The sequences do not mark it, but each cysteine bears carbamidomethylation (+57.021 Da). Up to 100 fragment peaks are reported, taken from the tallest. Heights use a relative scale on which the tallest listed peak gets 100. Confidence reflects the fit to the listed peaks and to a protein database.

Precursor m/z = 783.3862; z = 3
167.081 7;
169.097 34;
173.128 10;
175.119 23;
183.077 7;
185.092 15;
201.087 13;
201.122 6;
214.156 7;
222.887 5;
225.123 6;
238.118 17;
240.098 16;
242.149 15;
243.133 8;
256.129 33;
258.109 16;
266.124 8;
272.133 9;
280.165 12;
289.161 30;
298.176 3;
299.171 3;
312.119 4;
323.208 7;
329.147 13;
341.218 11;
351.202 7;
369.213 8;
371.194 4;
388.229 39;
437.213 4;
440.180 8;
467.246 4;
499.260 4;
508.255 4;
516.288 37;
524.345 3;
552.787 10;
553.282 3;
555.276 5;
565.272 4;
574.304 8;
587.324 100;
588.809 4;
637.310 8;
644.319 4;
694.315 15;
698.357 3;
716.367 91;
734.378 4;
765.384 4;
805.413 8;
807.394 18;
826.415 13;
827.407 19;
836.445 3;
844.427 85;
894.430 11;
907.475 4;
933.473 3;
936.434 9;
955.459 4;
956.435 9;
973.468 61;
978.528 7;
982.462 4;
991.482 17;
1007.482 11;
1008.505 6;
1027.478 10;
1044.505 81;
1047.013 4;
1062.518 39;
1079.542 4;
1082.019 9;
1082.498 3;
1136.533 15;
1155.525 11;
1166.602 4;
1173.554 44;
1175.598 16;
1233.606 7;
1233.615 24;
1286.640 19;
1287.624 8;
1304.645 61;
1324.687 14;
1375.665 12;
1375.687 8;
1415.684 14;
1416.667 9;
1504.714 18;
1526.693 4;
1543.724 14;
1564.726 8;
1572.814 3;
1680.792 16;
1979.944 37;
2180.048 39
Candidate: APSLGELHQELEAEQEAQVNR
Confidence: confident, 99%
Modified residues: none
Mass error: -1.6 ppm
Intensity explained: 80%
Stretches of unproven order: A1-P2, G5-E6
Matched peaks: {"y1 +R": 175.12, "y2 +N": 289.16, "y3 +V": 388.23, "y4 +Q": 516.29, "y5 +A": 587.32, "y6 +E": 716.37, "y7 +Q": 844.43, "y8 +E": 973.47, "y9 +A": 1044.51, "y10 +E": 1173.55, "y11 +L": 1286.64, "y12 +E": 1415.68, "y13 +Q": 1543.72, "y14 +H": 1680.79, "y17 +GEL": 1979.94, "y18++ +L": 1047.01, "y19 +S": 2180.05, "b2 +AP": 169.10, "b3 +S": 256.13, "b4 +L": 369.21, "b6 +GE": 555.28, "b8 +LH": 805.41, "b9 +Q": 933.47, "b9++": 467.25, "b10 +E": 1062.52, "b11 +L": 1175.60, "b12 +E": 1304.65, "b13 +A": 1375.69, "b14 +E": 1504.71, "y2-NH3": 272.13, "y4-NH3": 499.26, "y6-H2O": 698.36, "y7-H2O": 826.42, "y7-NH3": 827.41, "y8-H2O": 955.46, "y8-NH3": 956.44, "y9-NH3": 1027.48, "y10-H2O": 1155.53, "y13-NH3": 1526.69, "y19-NH3++": 1082.02, "b3-H2O": 238.12, "b4-H2O": 351.20, "b12-NH3": 1287.62, "b12-NH3++": 644.32, "a4": 341.22, "int(PS-H2O)": 167.08, "int(SL-CO)": 173.13, "int(EA-H2O)": 183.08, "int(PS)": 185.09, "int(EA)": 201.09, "int(SL)": 201.12, "int(EL-H2O)": 225.12, "int(QE-H2O)": 240.10, "int(EL)": 243.13, "int(QE)": 258.11, "int(HQ)": 266.12, "int(PSL-H2O)": 280.17, "int(PSL)": 298.18, "int(AQV)": 299.17, "int(AEQ)": 329.15, "int(QEL)": 371.19, "int(GELH)": 437.21}

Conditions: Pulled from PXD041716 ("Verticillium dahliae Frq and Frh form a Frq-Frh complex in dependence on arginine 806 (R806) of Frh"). Species of origin: Verticillium dahliae JR2. The proteins underwent trypsin digestion. The instrument used was Q Exactive HF. Fragments with a clear isotope pattern were recalculated as singly charged ions.